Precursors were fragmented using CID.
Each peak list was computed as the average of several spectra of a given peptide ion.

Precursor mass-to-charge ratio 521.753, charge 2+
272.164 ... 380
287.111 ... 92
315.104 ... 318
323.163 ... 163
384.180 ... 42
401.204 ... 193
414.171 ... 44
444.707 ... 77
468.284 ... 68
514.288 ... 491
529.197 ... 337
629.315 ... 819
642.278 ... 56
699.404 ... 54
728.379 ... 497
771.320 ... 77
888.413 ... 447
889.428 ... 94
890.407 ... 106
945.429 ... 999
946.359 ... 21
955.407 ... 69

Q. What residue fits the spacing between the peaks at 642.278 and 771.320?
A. Subtraction gives 129.042, which matches the residue mass of glutamate (E) (129.043).

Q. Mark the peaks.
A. 272.164 y2; 401.204 y3; 514.288 y4; 629.315 y5; 728.379 y6; 888.413 y7; 444.707 y7++; 945.429 y8; 315.104 b3; 414.171 b4; 529.197 b5; 642.278 b6; 771.320 b7; 384.180 y3-NH3; 287.111 a3; 889.428 y7 M+1

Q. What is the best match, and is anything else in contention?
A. PGC[+57.0215]VDIEPR
Confidence: high
Alternatives: -

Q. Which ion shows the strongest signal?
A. The signal at m/z 945.429 is annotated y8: the last 8 residues (GCVDIEPR), charge 1+.